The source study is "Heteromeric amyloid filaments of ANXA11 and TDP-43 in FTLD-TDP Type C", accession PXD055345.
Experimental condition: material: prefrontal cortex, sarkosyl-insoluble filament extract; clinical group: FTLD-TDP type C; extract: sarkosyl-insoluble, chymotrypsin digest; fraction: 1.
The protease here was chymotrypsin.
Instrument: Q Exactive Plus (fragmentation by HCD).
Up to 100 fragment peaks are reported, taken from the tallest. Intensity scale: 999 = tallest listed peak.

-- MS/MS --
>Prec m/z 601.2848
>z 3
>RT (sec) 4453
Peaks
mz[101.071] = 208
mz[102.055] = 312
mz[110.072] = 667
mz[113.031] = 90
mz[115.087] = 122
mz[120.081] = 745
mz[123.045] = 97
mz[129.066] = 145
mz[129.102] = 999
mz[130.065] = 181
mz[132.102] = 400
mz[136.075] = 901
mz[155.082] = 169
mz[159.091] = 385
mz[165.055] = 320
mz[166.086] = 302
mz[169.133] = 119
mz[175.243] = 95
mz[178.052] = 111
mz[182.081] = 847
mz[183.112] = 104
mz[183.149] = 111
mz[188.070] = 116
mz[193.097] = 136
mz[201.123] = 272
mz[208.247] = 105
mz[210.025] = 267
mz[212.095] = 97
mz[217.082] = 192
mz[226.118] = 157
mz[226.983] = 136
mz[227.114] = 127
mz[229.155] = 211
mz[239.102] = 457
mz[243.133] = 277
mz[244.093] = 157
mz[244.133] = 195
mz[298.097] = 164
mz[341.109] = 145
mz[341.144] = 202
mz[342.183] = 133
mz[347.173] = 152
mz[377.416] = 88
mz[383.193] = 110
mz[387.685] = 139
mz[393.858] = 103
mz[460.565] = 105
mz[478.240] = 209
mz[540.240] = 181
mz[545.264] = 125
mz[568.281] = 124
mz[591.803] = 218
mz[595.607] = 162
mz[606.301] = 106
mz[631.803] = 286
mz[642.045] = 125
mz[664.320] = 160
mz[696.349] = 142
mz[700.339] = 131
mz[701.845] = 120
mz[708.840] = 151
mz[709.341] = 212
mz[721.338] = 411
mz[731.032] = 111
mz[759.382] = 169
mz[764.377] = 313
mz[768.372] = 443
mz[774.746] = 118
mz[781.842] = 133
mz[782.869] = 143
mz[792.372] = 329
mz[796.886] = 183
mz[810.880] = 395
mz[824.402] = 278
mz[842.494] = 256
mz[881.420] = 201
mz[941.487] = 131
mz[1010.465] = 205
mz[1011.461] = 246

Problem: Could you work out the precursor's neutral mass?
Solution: With 1.00728 as the proton mass, (m/z − 1.00728) × 3 = 1800.833 Da.

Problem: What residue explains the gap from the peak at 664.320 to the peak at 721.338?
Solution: For a gap of 57.018, the match is glycine (G), with residue mass 57.021.

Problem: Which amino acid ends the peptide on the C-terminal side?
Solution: The residue is tyrosine (Y).

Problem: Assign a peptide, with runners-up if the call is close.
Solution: {"SRFSWGAEGQRPGFGY": "99%"}

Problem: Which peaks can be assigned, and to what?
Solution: 136.075 imm. Y | 182.081 y1 | 120.081 imm. F | 239.102 y2 | 721.338 b6 | 810.880 b15(2+) | 159.091 imm. W | 792.372 b7 | 764.377 a7 | 102.055 imm. E | 631.803 b11(2+) | 824.402 y7 | 1011.461 y9 isotope | 709.341 b13(2+) isotope | 478.240 b4 | 101.071 imm. Q | 1010.465 y9 | 881.420 y8 | 540.240 y5 | 595.607 precursor-NH3(3+) | 664.320 b5 | 708.840 b13(2+) | 696.349 y6 | 387.685 b7-H2O(2+) | 227.114 b2-NH3

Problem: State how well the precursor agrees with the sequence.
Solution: Theoretical m/z 601.2850; mass error -0.4 ppm.

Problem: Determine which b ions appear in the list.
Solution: b4, b5, b6, b7, b11, b13 and b15.